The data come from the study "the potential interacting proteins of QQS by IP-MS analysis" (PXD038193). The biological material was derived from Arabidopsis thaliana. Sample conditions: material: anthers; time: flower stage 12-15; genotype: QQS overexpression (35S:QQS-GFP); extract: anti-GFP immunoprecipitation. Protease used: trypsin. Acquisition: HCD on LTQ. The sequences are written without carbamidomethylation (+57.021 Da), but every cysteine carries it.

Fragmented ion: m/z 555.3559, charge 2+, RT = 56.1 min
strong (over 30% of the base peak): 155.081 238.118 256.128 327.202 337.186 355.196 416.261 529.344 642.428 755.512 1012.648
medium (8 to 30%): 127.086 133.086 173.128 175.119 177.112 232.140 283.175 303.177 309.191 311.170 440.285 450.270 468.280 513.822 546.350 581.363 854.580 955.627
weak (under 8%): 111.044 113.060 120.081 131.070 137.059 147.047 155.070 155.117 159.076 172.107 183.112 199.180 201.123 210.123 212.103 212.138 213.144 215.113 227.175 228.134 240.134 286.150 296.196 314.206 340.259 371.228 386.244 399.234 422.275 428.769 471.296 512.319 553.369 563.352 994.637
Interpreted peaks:
y_1 +R	175.12
y_2 +G	232.14
y_3 +A	303.18
y_4 +L	416.26
y_5 +I	529.34
y_6 +I	642.43
y_7 +L	755.51
y_8 +V	854.58
y_9 +T	955.63
y_10 +G	1012.65
b_2 +PG	155.08
b_3 +T	256.13
b_4 +V	355.20
b_5 +L	468.28
b_6 +I	581.36
y_2-NH3	215.11
y_3-NH3	286.15
y_4-NH3	399.23
y_5-NH3	512.32
y_10-H2O	994.64
b_3-H2O	238.12
b_4-H2O	337.19
b_5-H2O	450.27
b_6-H2O	563.35
a_2	127.09
a_3	228.13
a_4	327.20
a_5	440.29
a_6	553.37
prec-H2O^2	546.35
int. GT	159.08
int. TV-CO	173.13
int. TV-H2O	183.11
int. LI-CO	199.18
int. TV	201.12
int. LI	227.18
int. TVL-H2O	296.20
int. TVL	314.21
int. LII	340.26
int. GTVL	371.23
What it could be:
1. PGTVLIILAGR (0.99)
PTMs: none; Intensity explained: 83%; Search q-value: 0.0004; Cleavage: one end was not made by the enzyme